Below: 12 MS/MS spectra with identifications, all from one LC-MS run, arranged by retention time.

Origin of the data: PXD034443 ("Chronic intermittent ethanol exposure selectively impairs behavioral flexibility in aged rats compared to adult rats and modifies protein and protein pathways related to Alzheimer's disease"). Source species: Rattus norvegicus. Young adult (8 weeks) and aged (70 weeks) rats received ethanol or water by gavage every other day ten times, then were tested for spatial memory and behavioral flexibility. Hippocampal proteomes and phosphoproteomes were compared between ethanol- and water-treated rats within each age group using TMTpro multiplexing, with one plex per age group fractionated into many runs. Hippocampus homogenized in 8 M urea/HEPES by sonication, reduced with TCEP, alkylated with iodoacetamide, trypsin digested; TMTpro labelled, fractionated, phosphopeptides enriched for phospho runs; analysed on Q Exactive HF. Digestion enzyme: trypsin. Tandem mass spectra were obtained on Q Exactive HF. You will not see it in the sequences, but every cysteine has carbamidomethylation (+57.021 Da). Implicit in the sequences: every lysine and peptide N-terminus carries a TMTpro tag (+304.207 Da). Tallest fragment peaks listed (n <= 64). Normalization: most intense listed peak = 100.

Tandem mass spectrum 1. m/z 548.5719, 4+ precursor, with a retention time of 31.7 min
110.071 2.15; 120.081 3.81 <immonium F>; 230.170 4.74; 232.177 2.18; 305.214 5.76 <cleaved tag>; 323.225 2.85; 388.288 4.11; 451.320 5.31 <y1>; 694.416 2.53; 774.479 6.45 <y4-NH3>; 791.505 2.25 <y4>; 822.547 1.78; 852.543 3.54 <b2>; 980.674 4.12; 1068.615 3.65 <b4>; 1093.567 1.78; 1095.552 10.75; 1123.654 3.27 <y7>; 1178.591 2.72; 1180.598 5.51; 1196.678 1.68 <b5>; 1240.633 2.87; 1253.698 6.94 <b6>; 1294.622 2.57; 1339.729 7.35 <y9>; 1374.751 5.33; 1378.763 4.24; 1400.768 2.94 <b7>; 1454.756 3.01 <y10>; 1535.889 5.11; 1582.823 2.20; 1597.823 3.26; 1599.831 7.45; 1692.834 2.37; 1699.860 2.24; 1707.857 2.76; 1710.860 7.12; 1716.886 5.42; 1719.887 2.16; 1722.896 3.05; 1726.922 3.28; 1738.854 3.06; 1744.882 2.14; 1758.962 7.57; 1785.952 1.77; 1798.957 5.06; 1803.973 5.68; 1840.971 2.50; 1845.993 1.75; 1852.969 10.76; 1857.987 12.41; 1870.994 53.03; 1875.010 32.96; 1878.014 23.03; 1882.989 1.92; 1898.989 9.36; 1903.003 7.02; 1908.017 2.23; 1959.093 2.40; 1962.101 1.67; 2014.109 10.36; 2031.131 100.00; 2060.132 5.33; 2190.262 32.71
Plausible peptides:
- KDSEQGFPSRK (confidence 90%)

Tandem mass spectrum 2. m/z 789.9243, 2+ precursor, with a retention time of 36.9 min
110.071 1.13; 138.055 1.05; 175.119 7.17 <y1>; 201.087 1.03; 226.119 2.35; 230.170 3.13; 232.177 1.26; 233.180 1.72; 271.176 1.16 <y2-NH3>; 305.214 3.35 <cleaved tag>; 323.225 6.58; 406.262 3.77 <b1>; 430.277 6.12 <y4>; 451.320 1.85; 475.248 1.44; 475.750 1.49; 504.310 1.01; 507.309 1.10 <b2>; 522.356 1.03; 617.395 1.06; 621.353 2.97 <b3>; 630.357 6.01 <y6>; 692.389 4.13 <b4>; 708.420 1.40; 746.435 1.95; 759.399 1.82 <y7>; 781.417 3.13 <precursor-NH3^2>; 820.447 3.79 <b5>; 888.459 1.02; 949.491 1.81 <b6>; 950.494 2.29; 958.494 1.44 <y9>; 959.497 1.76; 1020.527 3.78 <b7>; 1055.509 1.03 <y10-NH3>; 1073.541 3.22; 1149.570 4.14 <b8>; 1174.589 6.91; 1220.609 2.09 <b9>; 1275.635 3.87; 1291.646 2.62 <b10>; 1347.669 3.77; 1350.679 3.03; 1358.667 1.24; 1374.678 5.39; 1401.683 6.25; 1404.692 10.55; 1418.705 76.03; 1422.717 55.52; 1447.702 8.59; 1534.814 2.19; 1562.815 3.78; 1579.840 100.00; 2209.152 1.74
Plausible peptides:
- TTNAQEAEAAIR (confidence 90%)

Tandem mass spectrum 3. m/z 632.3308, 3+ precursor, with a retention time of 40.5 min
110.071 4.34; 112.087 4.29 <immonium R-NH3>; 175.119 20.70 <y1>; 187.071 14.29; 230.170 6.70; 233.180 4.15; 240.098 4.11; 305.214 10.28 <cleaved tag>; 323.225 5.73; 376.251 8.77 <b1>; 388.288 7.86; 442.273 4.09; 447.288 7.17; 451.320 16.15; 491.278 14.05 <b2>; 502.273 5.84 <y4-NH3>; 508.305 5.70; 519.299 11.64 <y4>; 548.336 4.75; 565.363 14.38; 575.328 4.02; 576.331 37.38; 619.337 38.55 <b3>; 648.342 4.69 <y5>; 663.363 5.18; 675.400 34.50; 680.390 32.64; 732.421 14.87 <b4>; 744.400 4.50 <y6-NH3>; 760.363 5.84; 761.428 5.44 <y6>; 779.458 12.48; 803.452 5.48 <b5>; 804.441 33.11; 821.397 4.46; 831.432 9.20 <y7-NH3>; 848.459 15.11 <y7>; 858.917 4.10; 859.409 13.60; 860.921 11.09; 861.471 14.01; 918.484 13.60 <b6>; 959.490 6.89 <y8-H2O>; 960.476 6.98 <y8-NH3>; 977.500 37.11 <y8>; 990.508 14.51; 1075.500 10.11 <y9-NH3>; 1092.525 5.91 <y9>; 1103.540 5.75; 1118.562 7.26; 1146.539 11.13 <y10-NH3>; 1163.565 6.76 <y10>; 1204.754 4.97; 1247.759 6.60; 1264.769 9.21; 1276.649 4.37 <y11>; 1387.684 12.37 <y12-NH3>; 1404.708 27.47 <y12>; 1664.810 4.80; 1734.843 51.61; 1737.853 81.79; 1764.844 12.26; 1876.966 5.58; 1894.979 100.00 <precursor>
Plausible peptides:
- ADQLADESLESTRR (confidence 99%)

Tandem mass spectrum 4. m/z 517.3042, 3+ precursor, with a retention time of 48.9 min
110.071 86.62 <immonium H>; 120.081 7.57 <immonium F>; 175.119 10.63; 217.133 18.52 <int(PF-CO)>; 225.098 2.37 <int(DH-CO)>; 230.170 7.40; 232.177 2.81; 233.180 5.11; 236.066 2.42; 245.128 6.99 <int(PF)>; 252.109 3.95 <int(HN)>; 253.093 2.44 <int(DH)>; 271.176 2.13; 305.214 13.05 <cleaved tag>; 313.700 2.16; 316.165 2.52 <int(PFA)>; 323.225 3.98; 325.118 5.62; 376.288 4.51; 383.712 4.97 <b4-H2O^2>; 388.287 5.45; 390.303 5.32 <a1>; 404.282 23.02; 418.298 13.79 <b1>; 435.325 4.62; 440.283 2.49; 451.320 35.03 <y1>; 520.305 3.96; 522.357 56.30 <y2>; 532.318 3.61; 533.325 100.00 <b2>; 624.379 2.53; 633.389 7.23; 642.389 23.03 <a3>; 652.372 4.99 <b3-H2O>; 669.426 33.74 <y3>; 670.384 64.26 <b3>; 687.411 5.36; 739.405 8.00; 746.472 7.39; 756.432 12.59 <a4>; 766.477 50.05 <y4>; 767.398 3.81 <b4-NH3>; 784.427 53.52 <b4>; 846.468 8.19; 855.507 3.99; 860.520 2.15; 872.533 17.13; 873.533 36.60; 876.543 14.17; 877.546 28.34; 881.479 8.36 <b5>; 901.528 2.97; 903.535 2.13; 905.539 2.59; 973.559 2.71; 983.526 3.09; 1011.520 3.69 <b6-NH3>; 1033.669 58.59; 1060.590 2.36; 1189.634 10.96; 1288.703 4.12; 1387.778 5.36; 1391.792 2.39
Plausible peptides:
- IDHNPFAK (confidence 99%)

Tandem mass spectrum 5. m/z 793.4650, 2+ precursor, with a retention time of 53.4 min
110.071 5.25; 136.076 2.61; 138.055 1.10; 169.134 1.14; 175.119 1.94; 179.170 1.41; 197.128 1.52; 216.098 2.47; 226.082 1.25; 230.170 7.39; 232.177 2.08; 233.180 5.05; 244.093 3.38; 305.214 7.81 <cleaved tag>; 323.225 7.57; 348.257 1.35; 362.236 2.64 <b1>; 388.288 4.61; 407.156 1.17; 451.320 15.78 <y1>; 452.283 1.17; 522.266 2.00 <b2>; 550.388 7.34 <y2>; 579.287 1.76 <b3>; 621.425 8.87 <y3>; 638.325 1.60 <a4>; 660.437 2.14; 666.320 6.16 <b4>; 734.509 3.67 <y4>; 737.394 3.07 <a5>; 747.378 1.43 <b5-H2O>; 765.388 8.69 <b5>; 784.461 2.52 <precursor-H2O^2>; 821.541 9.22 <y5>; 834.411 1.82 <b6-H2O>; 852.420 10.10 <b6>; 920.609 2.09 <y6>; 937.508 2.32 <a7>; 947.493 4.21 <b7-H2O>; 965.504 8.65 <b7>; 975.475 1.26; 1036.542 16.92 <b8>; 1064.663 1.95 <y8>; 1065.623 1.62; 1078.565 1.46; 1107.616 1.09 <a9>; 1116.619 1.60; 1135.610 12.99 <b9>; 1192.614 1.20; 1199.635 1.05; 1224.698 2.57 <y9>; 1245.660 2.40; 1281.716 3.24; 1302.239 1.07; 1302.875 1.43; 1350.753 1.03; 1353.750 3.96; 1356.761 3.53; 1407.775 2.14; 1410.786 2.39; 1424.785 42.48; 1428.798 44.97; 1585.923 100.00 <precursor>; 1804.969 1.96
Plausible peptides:
- GCGSVSLAVK (confidence 99%)

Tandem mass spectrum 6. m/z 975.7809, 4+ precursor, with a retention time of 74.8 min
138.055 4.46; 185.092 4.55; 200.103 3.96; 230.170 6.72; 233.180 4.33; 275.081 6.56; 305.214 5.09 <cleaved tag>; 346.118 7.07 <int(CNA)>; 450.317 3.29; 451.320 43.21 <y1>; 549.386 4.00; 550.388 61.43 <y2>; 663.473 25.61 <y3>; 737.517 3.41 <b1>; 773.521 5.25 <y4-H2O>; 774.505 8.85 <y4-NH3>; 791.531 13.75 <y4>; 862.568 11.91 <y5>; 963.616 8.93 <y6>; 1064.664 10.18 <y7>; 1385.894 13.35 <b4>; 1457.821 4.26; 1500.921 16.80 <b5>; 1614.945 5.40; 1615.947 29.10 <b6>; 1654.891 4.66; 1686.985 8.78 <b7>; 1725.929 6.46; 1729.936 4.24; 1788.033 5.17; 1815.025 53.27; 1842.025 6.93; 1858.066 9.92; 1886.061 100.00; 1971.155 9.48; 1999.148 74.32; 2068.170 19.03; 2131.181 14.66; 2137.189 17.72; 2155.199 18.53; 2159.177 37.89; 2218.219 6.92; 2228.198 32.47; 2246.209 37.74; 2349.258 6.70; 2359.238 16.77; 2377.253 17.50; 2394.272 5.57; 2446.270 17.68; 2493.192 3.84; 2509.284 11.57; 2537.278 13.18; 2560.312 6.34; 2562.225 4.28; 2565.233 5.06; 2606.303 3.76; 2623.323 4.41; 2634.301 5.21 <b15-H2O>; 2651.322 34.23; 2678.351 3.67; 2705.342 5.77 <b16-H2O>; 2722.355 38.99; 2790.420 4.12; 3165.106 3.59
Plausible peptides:
- KKTDDDAEAICSMCNALTTAQIVK (confidence 99%)

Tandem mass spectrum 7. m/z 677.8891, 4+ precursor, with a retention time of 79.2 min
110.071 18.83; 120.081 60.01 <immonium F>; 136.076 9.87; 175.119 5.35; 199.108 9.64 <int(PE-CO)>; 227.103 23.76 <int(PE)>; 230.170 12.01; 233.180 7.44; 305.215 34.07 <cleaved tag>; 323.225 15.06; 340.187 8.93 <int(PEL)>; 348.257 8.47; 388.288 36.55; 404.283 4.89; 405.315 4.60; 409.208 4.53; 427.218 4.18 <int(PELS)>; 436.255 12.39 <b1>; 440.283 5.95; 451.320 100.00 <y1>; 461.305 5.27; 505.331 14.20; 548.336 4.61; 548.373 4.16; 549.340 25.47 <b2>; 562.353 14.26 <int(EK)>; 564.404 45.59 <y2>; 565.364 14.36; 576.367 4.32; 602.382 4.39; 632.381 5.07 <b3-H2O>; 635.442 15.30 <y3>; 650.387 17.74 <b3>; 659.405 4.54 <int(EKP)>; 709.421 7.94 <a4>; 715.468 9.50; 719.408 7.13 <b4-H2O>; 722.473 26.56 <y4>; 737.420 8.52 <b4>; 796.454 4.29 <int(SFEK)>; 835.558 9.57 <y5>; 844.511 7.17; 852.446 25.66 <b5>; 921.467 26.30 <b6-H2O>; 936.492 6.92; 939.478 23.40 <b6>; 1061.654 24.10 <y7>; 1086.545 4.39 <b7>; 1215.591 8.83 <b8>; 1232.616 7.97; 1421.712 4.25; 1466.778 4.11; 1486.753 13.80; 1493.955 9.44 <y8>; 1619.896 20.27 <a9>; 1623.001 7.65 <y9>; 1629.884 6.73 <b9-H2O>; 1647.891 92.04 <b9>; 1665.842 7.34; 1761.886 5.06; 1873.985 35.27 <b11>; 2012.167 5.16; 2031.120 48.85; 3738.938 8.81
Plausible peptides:
- MLTSDSFEKPELSALK (confidence 99%)

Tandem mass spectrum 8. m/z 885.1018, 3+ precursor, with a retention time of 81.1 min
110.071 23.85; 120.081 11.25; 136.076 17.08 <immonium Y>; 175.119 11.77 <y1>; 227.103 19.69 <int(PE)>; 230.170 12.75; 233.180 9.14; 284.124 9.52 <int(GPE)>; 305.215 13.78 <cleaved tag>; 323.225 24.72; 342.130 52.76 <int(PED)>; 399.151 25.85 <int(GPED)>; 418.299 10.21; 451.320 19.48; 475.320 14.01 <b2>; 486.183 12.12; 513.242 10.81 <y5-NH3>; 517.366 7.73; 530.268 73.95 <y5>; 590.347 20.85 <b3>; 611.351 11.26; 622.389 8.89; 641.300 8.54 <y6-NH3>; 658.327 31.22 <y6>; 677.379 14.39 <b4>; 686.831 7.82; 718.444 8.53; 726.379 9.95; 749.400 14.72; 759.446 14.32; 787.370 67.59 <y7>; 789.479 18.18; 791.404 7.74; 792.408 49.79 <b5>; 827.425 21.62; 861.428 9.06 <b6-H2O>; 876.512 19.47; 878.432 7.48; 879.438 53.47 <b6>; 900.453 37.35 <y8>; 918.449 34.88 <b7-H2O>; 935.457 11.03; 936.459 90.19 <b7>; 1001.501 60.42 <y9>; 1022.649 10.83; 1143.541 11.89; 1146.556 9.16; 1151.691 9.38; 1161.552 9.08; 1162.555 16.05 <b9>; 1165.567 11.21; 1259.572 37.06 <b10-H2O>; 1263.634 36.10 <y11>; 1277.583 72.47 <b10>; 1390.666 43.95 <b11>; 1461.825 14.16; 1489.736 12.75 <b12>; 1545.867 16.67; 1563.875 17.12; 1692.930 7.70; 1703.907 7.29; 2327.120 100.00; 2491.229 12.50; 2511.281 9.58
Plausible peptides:
- GIDSDSGPEDLVYTIEQPSNGR (confidence 99%)
Probable second peptide in the scan: KIGDEYFTFITDCK, charge 3, m/z 883.82; its peaks: 451.320 is y1, 611.351 is y2, 726.379 is y3, 827.425 is y4, 1022.649 is b4, 1151.691 is b5, 1461.825 is b7

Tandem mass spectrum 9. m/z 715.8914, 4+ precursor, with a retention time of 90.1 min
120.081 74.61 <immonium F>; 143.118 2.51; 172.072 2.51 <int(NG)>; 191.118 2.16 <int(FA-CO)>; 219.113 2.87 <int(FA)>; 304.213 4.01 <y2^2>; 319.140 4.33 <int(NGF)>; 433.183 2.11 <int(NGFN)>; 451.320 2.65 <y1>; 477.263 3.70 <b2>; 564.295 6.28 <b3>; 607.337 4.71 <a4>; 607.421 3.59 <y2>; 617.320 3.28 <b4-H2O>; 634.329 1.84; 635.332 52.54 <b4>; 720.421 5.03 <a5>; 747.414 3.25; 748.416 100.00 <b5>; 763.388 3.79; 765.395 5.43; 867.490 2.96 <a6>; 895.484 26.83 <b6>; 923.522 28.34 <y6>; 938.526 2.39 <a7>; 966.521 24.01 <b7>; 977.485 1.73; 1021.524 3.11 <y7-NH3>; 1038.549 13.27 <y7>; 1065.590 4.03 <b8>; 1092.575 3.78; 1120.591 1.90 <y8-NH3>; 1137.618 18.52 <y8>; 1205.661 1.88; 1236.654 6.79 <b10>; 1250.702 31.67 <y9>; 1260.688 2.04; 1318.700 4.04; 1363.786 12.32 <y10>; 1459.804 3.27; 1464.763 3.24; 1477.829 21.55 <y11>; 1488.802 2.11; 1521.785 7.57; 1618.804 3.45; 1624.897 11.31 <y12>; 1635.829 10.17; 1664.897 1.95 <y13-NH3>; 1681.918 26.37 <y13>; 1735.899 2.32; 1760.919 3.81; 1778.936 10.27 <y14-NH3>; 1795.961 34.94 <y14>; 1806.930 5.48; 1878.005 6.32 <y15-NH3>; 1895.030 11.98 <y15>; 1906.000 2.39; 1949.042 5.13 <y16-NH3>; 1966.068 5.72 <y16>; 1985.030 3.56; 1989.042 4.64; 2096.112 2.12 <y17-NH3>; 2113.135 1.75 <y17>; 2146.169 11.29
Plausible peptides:
- GDSALFAVNGFNILVDGGSDRK (confidence 99%)

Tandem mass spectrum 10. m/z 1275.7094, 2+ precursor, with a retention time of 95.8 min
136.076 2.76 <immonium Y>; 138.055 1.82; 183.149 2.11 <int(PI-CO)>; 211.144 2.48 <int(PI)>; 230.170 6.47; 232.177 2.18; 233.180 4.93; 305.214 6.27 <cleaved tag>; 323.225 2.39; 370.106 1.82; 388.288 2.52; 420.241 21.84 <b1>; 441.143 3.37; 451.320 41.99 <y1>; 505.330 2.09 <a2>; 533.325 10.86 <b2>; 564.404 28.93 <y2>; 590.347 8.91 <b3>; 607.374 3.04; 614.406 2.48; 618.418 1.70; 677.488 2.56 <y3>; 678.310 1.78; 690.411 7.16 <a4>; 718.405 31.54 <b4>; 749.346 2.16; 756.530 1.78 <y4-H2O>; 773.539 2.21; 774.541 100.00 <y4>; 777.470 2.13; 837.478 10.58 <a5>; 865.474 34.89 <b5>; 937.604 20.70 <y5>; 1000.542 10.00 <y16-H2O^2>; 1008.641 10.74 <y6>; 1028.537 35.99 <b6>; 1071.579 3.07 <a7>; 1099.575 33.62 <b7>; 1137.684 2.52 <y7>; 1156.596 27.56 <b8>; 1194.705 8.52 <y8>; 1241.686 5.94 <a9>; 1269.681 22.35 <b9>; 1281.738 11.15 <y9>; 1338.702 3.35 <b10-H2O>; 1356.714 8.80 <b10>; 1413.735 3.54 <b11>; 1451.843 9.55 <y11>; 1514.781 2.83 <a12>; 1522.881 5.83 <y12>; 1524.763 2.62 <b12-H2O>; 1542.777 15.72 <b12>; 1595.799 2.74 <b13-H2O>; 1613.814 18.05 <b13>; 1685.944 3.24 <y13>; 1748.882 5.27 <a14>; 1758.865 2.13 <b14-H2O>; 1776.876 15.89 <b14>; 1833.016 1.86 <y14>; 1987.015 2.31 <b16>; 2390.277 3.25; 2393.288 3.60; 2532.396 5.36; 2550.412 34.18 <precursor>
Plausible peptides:
- DLGQFYAGLSGEAYPIIK (confidence 99%)

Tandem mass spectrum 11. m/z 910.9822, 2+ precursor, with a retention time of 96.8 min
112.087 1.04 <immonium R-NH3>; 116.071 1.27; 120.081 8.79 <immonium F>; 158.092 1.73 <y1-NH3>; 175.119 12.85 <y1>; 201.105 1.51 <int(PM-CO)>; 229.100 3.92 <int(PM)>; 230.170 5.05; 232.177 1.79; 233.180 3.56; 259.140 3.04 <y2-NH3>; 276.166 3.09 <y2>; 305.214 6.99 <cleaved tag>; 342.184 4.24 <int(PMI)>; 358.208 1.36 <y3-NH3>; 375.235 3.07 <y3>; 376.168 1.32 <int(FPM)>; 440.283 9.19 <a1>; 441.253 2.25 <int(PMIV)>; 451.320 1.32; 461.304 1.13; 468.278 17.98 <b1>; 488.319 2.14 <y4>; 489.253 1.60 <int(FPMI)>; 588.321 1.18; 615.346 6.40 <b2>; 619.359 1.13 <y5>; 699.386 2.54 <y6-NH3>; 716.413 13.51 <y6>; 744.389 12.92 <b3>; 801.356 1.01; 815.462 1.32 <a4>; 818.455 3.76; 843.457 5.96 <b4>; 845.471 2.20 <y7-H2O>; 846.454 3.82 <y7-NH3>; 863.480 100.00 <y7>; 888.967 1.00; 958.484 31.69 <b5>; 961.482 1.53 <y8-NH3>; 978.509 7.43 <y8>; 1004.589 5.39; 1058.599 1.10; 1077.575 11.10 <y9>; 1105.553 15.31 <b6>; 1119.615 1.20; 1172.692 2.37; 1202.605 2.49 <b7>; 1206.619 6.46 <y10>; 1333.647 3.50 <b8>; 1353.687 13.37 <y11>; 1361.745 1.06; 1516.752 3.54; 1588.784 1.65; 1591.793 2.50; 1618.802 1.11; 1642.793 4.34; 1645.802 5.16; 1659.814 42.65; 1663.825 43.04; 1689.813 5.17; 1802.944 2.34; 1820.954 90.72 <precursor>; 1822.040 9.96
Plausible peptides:
- YFEVDFPMIVTR (confidence 99%)

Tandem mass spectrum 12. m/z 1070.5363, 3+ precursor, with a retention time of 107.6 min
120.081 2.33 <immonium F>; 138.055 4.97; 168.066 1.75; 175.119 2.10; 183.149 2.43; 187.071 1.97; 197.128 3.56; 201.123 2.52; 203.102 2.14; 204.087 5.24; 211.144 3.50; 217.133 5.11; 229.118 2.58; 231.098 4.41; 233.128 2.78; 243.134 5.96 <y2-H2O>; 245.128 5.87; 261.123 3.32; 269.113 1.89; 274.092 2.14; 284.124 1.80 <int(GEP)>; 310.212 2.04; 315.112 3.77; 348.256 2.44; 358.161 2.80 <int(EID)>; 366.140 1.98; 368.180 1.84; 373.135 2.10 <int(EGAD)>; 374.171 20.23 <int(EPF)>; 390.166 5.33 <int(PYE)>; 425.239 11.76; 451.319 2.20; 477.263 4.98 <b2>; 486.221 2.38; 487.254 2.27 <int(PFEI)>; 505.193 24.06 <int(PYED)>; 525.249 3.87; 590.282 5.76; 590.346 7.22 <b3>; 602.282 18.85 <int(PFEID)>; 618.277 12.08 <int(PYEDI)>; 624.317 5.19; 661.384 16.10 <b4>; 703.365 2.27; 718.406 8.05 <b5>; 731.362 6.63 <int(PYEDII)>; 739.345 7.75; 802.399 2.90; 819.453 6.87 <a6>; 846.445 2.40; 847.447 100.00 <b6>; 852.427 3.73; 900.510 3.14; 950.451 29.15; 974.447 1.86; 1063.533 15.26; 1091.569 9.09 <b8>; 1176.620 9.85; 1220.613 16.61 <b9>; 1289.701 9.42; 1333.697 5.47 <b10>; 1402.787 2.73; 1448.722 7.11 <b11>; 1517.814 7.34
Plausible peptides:
- GDIAGEPFEIDLEGADIPYEDIIATEI (confidence 90%)